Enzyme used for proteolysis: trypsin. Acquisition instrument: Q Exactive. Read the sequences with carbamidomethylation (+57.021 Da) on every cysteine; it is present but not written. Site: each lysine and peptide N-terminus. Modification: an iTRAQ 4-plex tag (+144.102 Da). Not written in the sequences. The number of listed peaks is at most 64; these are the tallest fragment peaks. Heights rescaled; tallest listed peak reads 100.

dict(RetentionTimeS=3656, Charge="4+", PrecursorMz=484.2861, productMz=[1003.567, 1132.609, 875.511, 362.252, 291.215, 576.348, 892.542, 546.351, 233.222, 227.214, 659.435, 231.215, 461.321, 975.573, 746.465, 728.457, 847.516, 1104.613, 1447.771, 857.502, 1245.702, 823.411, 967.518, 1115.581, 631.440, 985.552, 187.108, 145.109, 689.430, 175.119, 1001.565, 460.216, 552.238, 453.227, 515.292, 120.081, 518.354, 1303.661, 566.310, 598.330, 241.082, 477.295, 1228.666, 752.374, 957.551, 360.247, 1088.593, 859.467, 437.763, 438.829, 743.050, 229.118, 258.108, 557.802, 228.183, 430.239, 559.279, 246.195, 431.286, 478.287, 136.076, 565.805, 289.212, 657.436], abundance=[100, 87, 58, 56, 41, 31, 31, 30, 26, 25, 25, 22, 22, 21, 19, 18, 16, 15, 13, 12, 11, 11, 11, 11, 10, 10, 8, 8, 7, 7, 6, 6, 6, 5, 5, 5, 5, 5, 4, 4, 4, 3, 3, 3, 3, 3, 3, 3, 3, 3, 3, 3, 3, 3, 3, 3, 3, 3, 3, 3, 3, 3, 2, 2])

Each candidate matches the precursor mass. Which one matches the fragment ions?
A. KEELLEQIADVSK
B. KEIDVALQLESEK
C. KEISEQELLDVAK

C: KEISEQELLDVAK.

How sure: 99%
Labelled peaks: 145.11 (cleaved tag), 229.12 (internal LD), 258.11 (internal EQ), 291.22 (y(1)), 362.25 (y(2)), 461.32 (y(3)), 518.35 (a(2)), 546.35 (b(2)), 557.80 (b(7)-H2O++), 576.35 (y(4)), 631.44 (a(3)), 659.44 (b(3)), 689.43 (y(5)), 728.46 (b(4)-H2O), 746.47 (b(4)), 847.52 (a(5)), 857.50 (b(5)-H2O), 875.51 (b(5)), 975.57 (a(6)), 985.55 (b(6)-H2O), 1003.57 (b(6)), 1104.61 (a(7)), 1115.58 (b(7)-NH3), 1132.61 (b(7)), 1228.67 (b(8)-NH3), 1245.70 (b(8))